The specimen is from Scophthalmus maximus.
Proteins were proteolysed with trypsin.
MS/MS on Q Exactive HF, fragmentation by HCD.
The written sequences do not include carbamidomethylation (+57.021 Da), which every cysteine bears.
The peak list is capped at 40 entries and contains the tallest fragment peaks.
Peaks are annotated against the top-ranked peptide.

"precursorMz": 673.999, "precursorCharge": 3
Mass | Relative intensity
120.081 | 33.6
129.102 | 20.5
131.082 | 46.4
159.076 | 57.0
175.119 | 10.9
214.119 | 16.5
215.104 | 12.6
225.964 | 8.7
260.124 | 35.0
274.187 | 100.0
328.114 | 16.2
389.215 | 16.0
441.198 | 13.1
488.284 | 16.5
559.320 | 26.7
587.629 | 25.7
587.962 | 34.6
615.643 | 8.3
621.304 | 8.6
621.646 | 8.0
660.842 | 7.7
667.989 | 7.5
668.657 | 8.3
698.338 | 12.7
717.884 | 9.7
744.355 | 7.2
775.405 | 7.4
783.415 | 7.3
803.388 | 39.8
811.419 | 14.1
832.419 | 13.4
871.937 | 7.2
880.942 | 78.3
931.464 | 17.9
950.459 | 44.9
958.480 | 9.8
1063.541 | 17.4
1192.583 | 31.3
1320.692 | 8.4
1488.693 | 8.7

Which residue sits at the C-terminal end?
Residue: arginine (R).

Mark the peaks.
- y2, 274.187
- y15^2+, 880.942
- b2, 159.076
- a2, 131.082
- y8, 950.459
- y7, 803.388
- b3, 260.124
- y15^3+ iso1, 587.962
- imm(F), 120.081
- y10, 1192.583
- y5, 559.320
- y15^3+, 587.629
- y16^2+, 931.464
- y9, 1063.541
- y4, 488.284
- internal PDD, 328.114
- y3, 389.215
- y14^2+, 832.419
- internal PDDL, 441.198
- internal PDDLKE, 698.338
- internal VD, 215.104
- y1, 175.119
- y11^2+, 660.842
- y15-H2O^2+, 871.937

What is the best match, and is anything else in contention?
SATPDDLKEIFEDAVDVR [99%]